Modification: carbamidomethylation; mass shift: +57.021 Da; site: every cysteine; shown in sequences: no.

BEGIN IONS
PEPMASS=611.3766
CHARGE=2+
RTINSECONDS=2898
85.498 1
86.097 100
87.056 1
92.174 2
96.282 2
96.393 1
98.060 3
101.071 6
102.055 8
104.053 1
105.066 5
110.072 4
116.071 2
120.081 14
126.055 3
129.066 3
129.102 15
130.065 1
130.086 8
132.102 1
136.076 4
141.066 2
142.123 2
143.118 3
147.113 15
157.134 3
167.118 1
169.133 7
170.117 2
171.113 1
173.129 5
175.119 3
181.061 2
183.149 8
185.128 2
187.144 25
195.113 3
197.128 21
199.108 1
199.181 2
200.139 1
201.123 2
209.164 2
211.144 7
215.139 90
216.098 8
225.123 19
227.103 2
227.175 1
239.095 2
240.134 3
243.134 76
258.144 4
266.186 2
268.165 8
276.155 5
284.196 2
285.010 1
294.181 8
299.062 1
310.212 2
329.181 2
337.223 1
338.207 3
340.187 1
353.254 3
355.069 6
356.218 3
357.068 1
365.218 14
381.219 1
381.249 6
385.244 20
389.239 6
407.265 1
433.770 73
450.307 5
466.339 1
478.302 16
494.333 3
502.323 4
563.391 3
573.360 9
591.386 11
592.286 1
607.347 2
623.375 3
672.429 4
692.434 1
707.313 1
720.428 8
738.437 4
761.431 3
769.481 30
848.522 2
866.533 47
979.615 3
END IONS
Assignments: 147.113 -> y1; 276.155 -> y2; 389.239 -> y3; 502.323 -> y4; 573.360 -> y5; 672.429 -> y6; 769.481 -> y7; 385.244 -> y7++; 866.533 -> y8; 433.770 -> y8++; 979.615 -> y9; 243.134 -> b2; 356.218 -> b3; 720.428 -> b7; 129.102 -> y1-H2O; 130.086 -> y1-NH3; 258.144 -> y2-H2O; 848.522 -> y8-H2O; 225.123 -> b2-H2O; 338.207 -> b3-H2O; 102.055 -> a1; 215.139 -> a2; 692.434 -> a7; 143.118 -> internal VA-CO; 157.134 -> internal AI-CO; 167.118 -> internal PP-CO; 169.133 -> internal PV-CO; 171.113 -> internal VA; 183.149 -> internal LP-CO; 185.128 -> internal AI; 195.113 -> internal PP; 197.128 -> internal PV; 199.181 -> internal LL-CO; 211.144 -> internal LP; 227.175 -> internal LL; 268.165 -> internal PVA; 284.196 -> internal VAI; 294.181 -> internal PPV; 365.218 -> internal PPVA; 381.249 -> internal PVAI; 407.265 -> internal LPPV; 478.302 -> internal PPVAI; 494.333 -> internal PVAIL; 591.386 -> internal PPVAIL; 623.375 -> internal PVAILE; 86.097 -> Imm-L/I
Best match: ELLPPVAILEK - 99%
Monoisotopic mass: 1220.7380 Da | Backbone bonds with an ion: 9 of 10 | Protein match: Phospho-2-dehydro-3-deoxyheptonate aldolase (aroG, B6ER72) | Location: 14-24 | Order taken from the database: E1-L2

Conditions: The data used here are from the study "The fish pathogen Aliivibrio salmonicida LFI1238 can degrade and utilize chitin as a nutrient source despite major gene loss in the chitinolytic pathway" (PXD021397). Material from Aliivibrio salmonicida LFI1238 was analysed. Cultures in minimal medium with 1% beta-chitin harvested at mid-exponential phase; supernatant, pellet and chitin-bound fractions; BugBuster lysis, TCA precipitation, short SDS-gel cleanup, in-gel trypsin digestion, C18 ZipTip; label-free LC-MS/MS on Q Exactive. Recorded for this sample: strain: LFI1238; medium: minimal medium with 1% beta-chitin as sole carbon source; time: mid-exponential phase. The protease used was trypsin. Recorded with HCD fragmentation (instrument: Q Exactive).